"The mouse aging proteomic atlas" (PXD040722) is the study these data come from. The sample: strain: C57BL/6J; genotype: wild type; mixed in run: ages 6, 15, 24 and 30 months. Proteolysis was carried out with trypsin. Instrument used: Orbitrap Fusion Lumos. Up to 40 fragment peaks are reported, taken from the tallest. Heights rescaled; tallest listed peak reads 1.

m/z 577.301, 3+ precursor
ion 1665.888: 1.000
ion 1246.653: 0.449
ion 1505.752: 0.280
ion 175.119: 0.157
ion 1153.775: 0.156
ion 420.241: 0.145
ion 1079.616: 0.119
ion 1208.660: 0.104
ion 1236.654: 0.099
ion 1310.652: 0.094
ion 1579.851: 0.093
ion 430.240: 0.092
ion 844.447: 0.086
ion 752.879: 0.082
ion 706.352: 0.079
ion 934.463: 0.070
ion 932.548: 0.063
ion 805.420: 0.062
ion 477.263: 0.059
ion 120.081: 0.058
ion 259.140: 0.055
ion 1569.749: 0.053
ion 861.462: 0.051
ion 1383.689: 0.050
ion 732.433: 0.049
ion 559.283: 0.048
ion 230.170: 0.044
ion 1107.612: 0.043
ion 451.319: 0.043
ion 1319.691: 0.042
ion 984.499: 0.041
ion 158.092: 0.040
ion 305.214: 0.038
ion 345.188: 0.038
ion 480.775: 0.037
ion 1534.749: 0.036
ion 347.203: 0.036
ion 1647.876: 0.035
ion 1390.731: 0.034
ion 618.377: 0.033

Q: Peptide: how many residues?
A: Residues: 12.

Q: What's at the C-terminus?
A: R = arginine.

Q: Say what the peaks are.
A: 175.119 [y1]; 347.203 [y3]; 1310.652 [y11]; 420.241 [b1]; 477.263 [b2]; 732.433 [b4]; 480.775 [b6^2]; 1107.612 [b7]; 1236.654 [b8]; 1383.689 [b9]; 158.092 [y1-NH3]; 259.140 [y2-NH3]; 430.240 [y4-CH4SO]; 559.283 [y5-CH4SO]; 706.352 [y6-CH4SO]; 805.420 [y7-CH4SO]; 934.463 [y8-CH4SO]; 1246.653 [y11-CH4SO]; 844.447 [b5-NH3]; 1319.691 [b9-CH4SO]; 1390.731 [b10-CH4SO]; 1079.616 [a7]; 1208.660 [a8]; 120.081 [Imm-F]; 305.214 [whole tag]

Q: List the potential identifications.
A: (+304.21)-DGVREVFEM(+15.99)ATR - 0.99